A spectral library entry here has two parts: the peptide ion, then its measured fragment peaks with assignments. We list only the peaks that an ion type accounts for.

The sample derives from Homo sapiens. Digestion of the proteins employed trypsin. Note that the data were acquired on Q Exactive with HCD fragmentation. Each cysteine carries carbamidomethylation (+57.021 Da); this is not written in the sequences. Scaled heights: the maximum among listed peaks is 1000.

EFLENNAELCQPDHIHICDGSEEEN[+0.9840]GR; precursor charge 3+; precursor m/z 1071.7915
232.141 (I=747) (y2+)
243.134 (I=312) (internal LE)
249.124 (I=764) (a2+)
259.109 (I=215) (b2-H2O+)
277.119 (I=1000) (b2+)
372.192 (I=360) (b3-H2O+)
390.203 (I=284) (b3+)
702.284 (I=176) (y12++)
801.342 (I=189) (b7-NH3+)
827.352 (I=292) (y14++)
878.355 (I=537) (y8+)
924.388 (I=143) (y16-H2O++)
933.394 (I=963) (y16++)
988.420 (I=239) (y17-H2O++)
988.913 (I=350) (y17-NH3++)
993.386 (I=130) (y9+)
1066.110 (I=257) (prec-NH3+++)
1077.440 (I=558) (y18++)
1133.983 (I=666) (y19++)
1153.412 (I=372) (y10+)
1189.501 (I=174) (y20-H2O++)
1198.505 (I=536) (y20++)
1234.023 (I=472) (y21++)
1266.498 (I=237) (y11+)
1291.029 (I=333) (y22++)
1339.557 (I=137) (y23-NH3++)
1348.053 (I=220) (y23++)
1348.547 (I=571) (y23++ M+1)
1403.546 (I=365) (y12+)
1412.575 (I=163) (y24++)
1413.066 (I=389) (y24++ M+1)
Estimated probability: 98%